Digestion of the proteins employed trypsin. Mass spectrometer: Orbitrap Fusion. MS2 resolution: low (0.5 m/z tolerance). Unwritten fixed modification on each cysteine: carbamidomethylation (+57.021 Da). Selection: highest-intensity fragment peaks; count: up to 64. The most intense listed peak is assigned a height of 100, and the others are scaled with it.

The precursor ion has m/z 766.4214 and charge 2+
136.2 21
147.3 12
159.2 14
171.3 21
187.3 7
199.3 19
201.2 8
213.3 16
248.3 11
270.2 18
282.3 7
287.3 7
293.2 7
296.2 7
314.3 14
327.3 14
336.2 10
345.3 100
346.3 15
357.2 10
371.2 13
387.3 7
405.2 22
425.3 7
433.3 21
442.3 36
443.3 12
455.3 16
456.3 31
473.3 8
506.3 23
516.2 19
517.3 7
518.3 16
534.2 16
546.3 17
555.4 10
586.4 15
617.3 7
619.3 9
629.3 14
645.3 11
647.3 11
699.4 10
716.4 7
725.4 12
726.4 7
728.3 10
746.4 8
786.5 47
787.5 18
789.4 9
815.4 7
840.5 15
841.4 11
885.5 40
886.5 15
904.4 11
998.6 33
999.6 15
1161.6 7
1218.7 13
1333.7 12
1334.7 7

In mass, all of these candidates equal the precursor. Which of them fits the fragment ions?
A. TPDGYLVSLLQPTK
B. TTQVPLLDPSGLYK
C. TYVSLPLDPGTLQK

TPDGYLVSLLQPTK, candidate A.

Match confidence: secure, 99%
Fragment annotation:
345.3 → y3
786.5 → y7
885.5 → y8
998.6 → y9
456.3 → y4-NH3
506.3 → a5
171.3 → a2
136.2 → imm. Y
516.2 → b5-H2O
787.5 → y7 13C
534.2 → b5
455.3 → y4-H2O
586.4 → y5
886.5 → y8 13C
999.6 → y9 13C
314.3 → b3
629.3 → b6-H2O
327.3 → y3-H2O
371.2 → b4
1218.7 → y11
147.3 → y1
1333.7 → y12
248.3 → y2
647.3 → b6
699.4 → y6
728.3 → b7-H2O
619.3 → a6
746.4 → b7
473.3 → y4
815.4 → b8-H2O
1161.6 → y10
1334.7 → y12 13C
296.2 → b3-H2O
517.3 → b5-H2O 13C